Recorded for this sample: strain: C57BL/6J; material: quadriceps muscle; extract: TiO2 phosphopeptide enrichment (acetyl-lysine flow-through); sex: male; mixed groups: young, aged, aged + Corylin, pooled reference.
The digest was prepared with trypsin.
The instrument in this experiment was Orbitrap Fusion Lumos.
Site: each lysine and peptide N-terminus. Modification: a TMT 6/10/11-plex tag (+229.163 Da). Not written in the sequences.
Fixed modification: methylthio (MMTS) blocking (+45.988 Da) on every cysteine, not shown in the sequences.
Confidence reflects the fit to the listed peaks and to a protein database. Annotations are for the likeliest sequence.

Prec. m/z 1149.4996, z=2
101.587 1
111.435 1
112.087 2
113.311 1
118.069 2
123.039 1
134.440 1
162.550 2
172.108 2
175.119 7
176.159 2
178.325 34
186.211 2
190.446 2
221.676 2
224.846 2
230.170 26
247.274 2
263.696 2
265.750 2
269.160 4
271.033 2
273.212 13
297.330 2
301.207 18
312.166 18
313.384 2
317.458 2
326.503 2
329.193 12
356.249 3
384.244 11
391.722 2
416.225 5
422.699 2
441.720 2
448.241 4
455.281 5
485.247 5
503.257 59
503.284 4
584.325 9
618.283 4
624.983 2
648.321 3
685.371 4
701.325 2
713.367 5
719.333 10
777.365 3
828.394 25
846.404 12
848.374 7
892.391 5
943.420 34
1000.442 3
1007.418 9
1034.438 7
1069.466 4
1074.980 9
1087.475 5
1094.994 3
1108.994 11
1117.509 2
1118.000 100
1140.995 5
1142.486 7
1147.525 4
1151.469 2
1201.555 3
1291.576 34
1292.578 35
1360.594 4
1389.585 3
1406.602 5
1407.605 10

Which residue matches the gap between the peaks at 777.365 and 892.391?
That is a gap of 115.026, so it matches aspartate (D) (residue mass 115.027).

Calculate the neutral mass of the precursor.
2296.985 Da; that is (m/z − 1.00728) times 2.

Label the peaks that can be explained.
ion	m/z
y1	175.119
y3	329.193
y4	416.225
y5	503.257
y6	618.283
y7	719.333
y8	848.374
y10	1034.438
y11	1147.525
y13	1291.576
y14	1406.602
b1	301.207
b2	448.241
b4	648.321
b5	777.365
b6	892.391
b7	1007.418
b9	1151.469
y3-NH3	312.166
y5-H2O	485.247
y7-H2O	701.325
y14-NH3	1389.585
b2-CH4SO	384.244
b3-CH4SO	455.281
b4-CH4SO	584.325
b5-CH4SO	713.367
b6-CH4SO	828.394
b7-CH4SO	943.420
b8-CH4SO	1000.442
b9-CH4SO	1087.475
a1	273.212
imm R-NH3	112.087
tag ion	230.170
y13 M+1	1292.578

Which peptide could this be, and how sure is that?
AM[+15.9949]AEEDN[+0.9840]GSIGEETDSSPGR
Probability correct: 0.99

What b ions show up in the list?
b1, b2, b4, b5, b6, b7 and b9.